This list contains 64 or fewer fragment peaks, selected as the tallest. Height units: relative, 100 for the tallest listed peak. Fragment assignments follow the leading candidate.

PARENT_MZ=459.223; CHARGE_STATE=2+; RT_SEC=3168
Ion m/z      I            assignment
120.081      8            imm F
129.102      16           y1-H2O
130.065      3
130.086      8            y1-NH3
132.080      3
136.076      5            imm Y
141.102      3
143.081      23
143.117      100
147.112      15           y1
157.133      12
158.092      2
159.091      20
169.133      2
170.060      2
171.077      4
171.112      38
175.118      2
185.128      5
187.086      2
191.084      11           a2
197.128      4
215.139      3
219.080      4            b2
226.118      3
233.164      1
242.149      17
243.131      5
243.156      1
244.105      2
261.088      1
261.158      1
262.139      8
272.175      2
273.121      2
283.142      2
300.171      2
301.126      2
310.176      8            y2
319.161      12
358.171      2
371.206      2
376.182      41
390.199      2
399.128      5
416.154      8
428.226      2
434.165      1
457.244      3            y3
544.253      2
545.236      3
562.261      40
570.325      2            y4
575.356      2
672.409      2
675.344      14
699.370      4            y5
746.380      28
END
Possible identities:
- SMELFYK, 90%
Elemental formula: C43H64N8O12S | Theoretical neutral mass: 916.4364 Da | Share of listed intensity explained: 16% | Stretches of unproven order: S1-M2
Apparently also in the isolation window: GIALWGGDK [z=2] - b2 171.112, b3 242.149, y2 262.139, y3 319.161, y4 376.182, y5 562.261, y6 675.344, y7 746.380

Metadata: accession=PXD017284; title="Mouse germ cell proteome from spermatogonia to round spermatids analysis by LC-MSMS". The analysed material came from Mus musculus. The sample: material: male germ cells; fraction: fraction 3. Protease for the digest: trypsin. Spectra were acquired by HCD fragmentation; the instrument was Q Exactive HF.